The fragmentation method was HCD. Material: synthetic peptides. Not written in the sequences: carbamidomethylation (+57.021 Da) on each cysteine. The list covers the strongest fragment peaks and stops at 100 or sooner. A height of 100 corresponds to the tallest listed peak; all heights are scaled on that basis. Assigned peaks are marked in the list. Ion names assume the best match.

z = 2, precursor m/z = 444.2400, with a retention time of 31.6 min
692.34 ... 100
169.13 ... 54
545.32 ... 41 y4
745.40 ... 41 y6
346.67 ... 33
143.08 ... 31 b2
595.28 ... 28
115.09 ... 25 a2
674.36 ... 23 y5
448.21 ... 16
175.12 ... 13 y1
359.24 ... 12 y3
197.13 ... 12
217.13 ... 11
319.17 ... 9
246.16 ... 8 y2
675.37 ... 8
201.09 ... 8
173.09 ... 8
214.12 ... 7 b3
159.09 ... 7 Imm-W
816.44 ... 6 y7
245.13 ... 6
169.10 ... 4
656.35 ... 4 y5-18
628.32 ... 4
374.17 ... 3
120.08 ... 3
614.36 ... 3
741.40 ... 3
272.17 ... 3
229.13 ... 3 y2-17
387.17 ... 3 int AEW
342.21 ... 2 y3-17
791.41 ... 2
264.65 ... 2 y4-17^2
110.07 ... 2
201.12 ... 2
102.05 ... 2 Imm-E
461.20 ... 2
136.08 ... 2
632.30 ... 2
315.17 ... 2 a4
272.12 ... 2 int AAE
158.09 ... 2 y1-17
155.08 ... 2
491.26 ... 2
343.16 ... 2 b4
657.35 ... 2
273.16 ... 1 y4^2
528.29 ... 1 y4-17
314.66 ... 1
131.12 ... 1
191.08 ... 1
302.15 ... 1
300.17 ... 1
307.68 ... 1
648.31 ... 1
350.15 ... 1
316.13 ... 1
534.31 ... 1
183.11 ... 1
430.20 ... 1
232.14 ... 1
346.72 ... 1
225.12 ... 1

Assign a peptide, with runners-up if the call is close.
  AAAEWLAR	high, 99%

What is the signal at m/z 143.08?
What appears at m/z 143.08 is b2, namely the first 2 residues (AA), charge 1+.

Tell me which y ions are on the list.
y1, y2, y3, y4, y5, y6 and y7.